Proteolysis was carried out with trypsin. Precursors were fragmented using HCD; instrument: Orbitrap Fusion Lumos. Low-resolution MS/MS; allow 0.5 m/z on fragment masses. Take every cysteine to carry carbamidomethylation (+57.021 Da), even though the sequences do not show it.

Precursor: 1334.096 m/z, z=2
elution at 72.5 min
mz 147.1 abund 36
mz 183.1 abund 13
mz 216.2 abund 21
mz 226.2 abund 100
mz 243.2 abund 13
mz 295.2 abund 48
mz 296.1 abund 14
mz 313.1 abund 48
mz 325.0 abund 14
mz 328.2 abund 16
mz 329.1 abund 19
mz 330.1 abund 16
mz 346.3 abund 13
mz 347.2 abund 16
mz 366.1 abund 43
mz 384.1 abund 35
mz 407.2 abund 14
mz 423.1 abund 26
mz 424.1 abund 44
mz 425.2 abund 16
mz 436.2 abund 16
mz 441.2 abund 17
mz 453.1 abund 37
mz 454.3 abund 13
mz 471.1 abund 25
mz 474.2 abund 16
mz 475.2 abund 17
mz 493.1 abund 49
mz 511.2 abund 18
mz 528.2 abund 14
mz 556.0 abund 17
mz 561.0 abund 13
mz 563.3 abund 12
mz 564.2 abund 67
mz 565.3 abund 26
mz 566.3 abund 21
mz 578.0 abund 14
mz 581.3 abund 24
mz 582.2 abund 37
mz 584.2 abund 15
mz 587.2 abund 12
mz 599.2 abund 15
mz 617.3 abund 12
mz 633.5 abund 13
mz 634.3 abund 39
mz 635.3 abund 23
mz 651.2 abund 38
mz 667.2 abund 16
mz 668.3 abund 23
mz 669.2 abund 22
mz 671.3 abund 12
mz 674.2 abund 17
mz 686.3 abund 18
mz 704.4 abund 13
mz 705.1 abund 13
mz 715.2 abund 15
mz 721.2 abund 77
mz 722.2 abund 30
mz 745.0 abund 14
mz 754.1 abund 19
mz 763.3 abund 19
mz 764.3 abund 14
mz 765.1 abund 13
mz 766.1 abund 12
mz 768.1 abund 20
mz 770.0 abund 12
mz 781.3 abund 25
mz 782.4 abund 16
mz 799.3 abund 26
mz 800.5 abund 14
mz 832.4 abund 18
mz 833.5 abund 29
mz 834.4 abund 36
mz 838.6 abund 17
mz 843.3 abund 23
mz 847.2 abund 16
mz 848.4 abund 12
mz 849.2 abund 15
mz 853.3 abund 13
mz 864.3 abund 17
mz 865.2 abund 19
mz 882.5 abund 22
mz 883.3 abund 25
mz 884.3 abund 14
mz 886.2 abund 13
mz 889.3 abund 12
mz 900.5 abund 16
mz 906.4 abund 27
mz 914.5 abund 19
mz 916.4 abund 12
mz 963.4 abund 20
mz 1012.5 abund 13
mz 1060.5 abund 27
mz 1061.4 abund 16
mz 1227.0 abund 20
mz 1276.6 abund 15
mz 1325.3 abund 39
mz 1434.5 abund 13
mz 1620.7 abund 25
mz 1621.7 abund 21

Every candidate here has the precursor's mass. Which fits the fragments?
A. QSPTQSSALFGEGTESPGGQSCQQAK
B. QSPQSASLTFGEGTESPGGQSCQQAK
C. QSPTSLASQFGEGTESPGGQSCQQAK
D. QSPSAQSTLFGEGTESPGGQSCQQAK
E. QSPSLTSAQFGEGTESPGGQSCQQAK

Select B (QSPQSASLTFGEGTESPGGQSCQQAK). Ion matches (b and y): 18 for A, 23 for B, 18 for C, 21 for D and 18 for E.

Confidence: confident
Explained peaks:
147.1: y1
216.2: b2
295.2: b3-H2O
313.1: b3
328.2: y3-H2O
346.3: y3
424.1: b4-NH3
425.2: b4-NH3 iso1
441.2: b4
474.2: y4
511.2: b5-NH3
528.2: b5
581.3: b6-H2O
582.2: b6-NH3
599.2: b6
617.3: y5-NH3
634.3: y5
668.3: b7-H2O
686.3: b7
721.2: y6
722.2: y6 iso1
781.3: b8-H2O
799.3: b8
849.2: y7
882.5: b9-H2O
883.3: b9-NH3
884.3: b9-NH3 iso1
889.3: y8-NH3
900.5: b9
906.4: y8
963.4: y9
1060.5: y10
1061.4: y10 iso1
1276.6: y12
1325.3: precursor-H2O++
1434.5: y14
1620.7: y16
1621.7: y16 iso1